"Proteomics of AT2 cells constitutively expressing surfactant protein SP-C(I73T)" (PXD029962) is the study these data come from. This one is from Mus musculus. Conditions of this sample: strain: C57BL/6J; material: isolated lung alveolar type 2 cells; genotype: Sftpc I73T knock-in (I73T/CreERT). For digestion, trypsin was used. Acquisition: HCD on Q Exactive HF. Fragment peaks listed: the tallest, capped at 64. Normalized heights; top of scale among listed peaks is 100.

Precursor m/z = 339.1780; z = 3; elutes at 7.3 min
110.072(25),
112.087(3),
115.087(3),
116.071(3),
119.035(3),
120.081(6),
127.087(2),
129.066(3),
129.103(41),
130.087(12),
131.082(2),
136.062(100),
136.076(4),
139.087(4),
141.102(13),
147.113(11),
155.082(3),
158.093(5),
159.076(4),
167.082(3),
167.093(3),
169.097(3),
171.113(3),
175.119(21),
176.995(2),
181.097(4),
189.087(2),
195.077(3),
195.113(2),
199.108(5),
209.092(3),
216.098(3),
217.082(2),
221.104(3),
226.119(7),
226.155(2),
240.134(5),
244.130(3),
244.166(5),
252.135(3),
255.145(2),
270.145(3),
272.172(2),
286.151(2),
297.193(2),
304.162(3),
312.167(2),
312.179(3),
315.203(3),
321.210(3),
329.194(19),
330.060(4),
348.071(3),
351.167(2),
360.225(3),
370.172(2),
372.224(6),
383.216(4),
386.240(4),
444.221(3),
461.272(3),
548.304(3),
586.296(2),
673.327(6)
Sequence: VDKSAADGPR (confidence 99%)
Mods: none; Elemental formula: C41H70N14O16; Monoisotopic mass: 1014.5094 Da; Mass error: +2.7 ppm; Share of listed intensity explained: 16%; Order taken from the database: V1-K3
Fragment assignments:
y1: 175.12
y3: 329.19
y7: 673.33
y1-NH3: 158.09
a3: 315.20
immonium R-NH3: 112.09
y4: 444.22
y3-NH3: 312.17
y2-NH3: 255.15
y2: 272.17
y6: 586.30